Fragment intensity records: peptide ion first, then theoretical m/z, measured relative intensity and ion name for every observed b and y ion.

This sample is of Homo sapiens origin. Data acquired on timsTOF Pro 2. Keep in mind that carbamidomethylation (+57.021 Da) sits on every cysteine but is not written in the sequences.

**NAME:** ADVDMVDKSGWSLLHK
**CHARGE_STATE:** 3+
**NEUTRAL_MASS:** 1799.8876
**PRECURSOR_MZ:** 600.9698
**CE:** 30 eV
mass/charge | rel_int | Annotation
:--- | :--- | :---
284.172 | 206 | y2
286.140 | 213 | b3
392.229 | 202 | y6++
397.256 | 127 | y3
401.167 | 226 | b4
437.702 | 164 | b8++
464.256 | 149 | y8++
510.340 | 47 | y4
528.303 | 115 | y9++
532.207 | 80 | b5
585.817 | 173 | y10++
597.372 | 166 | y5
631.276 | 171 | b6
635.351 | 360 | y11++
646.285 | 109 | b12++
700.871 | 455 | y12++
746.303 | 49 | b7
758.385 | 999 | y13++
759.369 | 24 | b14++
783.451 | 29 | y6
807.919 | 206 | y14++
827.898 | 113 | b15++
840.473 | 122 | y7
865.433 | 235 | y15++
874.398 | 71 | b8
927.505 | 98 | y8
1018.451 | 107 | b10
1055.600 | 47 | y9
1170.627 | 22 | y10

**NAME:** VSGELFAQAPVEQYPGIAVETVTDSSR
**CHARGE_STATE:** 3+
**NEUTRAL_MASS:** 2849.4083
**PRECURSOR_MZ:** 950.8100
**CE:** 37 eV
mass/charge | rel_int | Annotation
:--- | :--- | :---
349.183 | 539 | y3
464.210 | 252 | y4
486.256 | 310 | b5
497.246 | 514 | y9++
532.765 | 388 | y10++
565.258 | 742 | y5
589.307 | 209 | y11++
633.324 | 388 | b6
664.326 | 204 | y6
666.344 | 999 | y13++
704.361 | 184 | b7
747.875 | 480 | y14++
765.374 | 422 | y7
832.420 | 470 | b8
876.426 | 281 | y16++
894.416 | 548 | y8
903.457 | 689 | b9
974.487 | 417 | y18++
993.485 | 553 | y9
1000.510 | 97 | b10
1010.005 | 611 | y19++
1064.522 | 155 | y10
1074.034 | 281 | y20++
1099.578 | 97 | b11
1109.553 | 296 | y21++
1177.606 | 238 | y11
1183.087 | 242 | y22++
1228.621 | 141 | b12
1234.627 | 49 | y12
1331.680 | 238 | y13
1332.661 | 209 | y25++
1356.679 | 112 | b13
1494.743 | 116 | y14
1519.743 | 49 | b14

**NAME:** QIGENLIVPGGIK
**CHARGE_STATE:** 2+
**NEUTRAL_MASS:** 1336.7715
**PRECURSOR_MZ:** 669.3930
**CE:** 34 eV
mass/charge | rel_int | Annotation
:--- | :--- | :---
242.150 | 143 | b2
260.197 | 58 | y2
299.171 | 110 | b3
317.218 | 69 | y3
374.240 | 102 | y4
428.214 | 34 | b4
471.293 | 999 | y5
542.257 | 111 | b5
570.361 | 559 | y6
655.341 | 103 | b6
683.445 | 170 | y7
768.425 | 69 | b7
796.529 | 182 | y8
867.493 | 53 | b8
910.572 | 173 | y9
964.546 | 30 | b9
1039.615 | 69 | y10
1078.589 | 43 | b11
1096.636 | 322 | y11
1191.673 | 66 | b12
1209.720 | 23 | y12

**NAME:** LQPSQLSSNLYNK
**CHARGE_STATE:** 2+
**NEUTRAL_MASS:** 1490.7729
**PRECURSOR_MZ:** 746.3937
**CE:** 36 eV
mass/charge | rel_int | Annotation
:--- | :--- | :---
242.150 | 385 | b2
424.219 | 378 | y3
426.235 | 196 | b4
537.303 | 486 | y4
651.346 | 358 | y5
667.377 | 452 | b6
738.378 | 587 | y6
754.409 | 250 | b7
825.410 | 310 | y7
938.494 | 385 | y8
1066.553 | 283 | y9
1068.568 | 67 | b10
1153.585 | 310 | y10
1250.638 | 999 | y11

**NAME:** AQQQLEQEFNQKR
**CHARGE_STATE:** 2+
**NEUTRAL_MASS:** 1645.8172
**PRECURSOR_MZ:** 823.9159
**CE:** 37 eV
mass/charge | rel_int | Annotation
:--- | :--- | :---
303.214 | 122 | y2
328.162 | 899 | b3
456.220 | 721 | b4
545.315 | 633 | y4
569.304 | 788 | b5
692.384 | 999 | y5
698.347 | 511 | b6
826.405 | 477 | b7
949.485 | 300 | y7
955.448 | 122 | b8
1078.528 | 544 | y8
1102.516 | 544 | b9
1191.612 | 355 | y9
1319.670 | 244 | y10
1447.729 | 377 | y11

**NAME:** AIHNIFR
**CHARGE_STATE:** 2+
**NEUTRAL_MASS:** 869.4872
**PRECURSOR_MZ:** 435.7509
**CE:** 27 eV
mass/charge | rel_int | Annotation
:--- | :--- | :---
322.187 | 515 | y2
435.271 | 639 | y3
436.230 | 438 | b4
549.314 | 886 | y4
686.373 | 999 | y5
696.383 | 288 | b6
799.457 | 283 | y6

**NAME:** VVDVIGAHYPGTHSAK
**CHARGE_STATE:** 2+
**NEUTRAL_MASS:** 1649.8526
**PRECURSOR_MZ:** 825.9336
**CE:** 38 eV
mass/charge | rel_int | Annotation
:--- | :--- | :---
314.171 | 573 | b3
413.239 | 146 | b4
442.241 | 797 | y4
526.324 | 517 | b5
583.345 | 471 | b6
600.310 | 573 | y6
654.382 | 719 | b7
697.363 | 999 | y7
791.441 | 954 | b8
860.426 | 494 | y8
954.504 | 528 | b9
997.485 | 662 | y9
1068.522 | 528 | y10
1125.544 | 595 | y11
1209.626 | 258 | b12
1238.628 | 370 | y12

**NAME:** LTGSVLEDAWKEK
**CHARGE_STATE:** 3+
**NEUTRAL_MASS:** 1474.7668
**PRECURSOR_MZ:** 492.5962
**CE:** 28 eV
mass/charge | rel_int | Annotation
:--- | :--- | :---
215.139 | 359 | b2
404.250 | 730 | y3
453.222 | 570 | y7++
458.261 | 525 | b5
509.764 | 999 | y8++
559.298 | 378 | y9++
590.330 | 403 | y4
631.325 | 538 | y11++
661.367 | 474 | y5
681.849 | 423 | y12++
776.394 | 352 | y6
905.436 | 954 | y7
1018.520 | 640 | y8
1117.589 | 90 | y9
1204.621 | 307 | y10

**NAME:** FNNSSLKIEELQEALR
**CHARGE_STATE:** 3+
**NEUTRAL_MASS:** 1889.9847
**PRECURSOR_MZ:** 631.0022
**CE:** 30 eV
mass/charge | rel_int | Annotation
:--- | :--- | :---
262.119 | 86 | b2
288.203 | 198 | y2
308.674 | 315 | y5++
359.240 | 83 | y3
376.162 | 191 | b3
396.206 | 119 | b7++
429.738 | 134 | y7++
452.748 | 188 | b8++
463.194 | 162 | b4
488.283 | 429 | y4
494.259 | 215 | y8++
517.269 | 195 | b9++
550.226 | 81 | b5
550.801 | 86 | y9++
581.791 | 298 | b10++
614.848 | 222 | y10++
616.341 | 556 | y5
638.333 | 231 | b11++
663.310 | 98 | b6
671.390 | 165 | y11++
714.906 | 117 | y12++
729.425 | 155 | y6
758.422 | 303 | y13++
766.883 | 129 | b13++
791.405 | 100 | b7
815.444 | 999 | y14++
858.468 | 324 | y7
872.465 | 167 | y15++
904.489 | 95 | b8
987.511 | 134 | y8
1033.531 | 136 | b9
1100.595 | 119 | y9
1162.574 | 110 | b10
1228.690 | 69 | y10
1275.658 | 105 | b11

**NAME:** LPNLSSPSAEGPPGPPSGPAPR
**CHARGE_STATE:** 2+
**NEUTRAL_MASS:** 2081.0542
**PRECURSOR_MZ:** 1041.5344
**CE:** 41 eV
mass/charge | rel_int | Annotation
:--- | :--- | :---
440.262 | 730 | y4
497.283 | 935 | y5
525.303 | 591 | b5
612.335 | 591 | b6
681.368 | 763 | y7
778.421 | 999 | y8
835.442 | 258 | y9
867.457 | 279 | b9
996.500 | 333 | b10
1029.548 | 140 | y11
1053.521 | 226 | b11
1086.569 | 473 | y12
1150.574 | 494 | b12
1247.627 | 290 | b13
1304.648 | 591 | b14
1470.734 | 612 | y16

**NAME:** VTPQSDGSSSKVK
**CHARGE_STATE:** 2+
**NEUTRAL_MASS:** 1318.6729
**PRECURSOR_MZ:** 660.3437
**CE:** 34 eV
mass/charge | rel_int | Annotation
:--- | :--- | :---
461.308 | 597 | y4
548.340 | 475 | y5
628.294 | 658 | b6
635.372 | 585 | y6
692.394 | 755 | y7
807.421 | 670 | y8
894.453 | 999 | y9
1022.511 | 512 | y10
1074.506 | 560 | b11
1119.564 | 877 | y11
1220.612 | 719 | y12

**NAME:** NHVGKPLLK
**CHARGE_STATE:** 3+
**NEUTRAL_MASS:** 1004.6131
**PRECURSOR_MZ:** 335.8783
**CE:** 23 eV
mass/charge | rel_int | Annotation
:--- | :--- | :---
235.670 | 527 | y4++
252.109 | 496 | b2
260.197 | 441 | y2
351.178 | 604 | b3
373.281 | 697 | y3
408.199 | 999 | b4
446.292 | 418 | y8++
470.334 | 635 | y4
536.294 | 387 | b5
655.450 | 387 | y6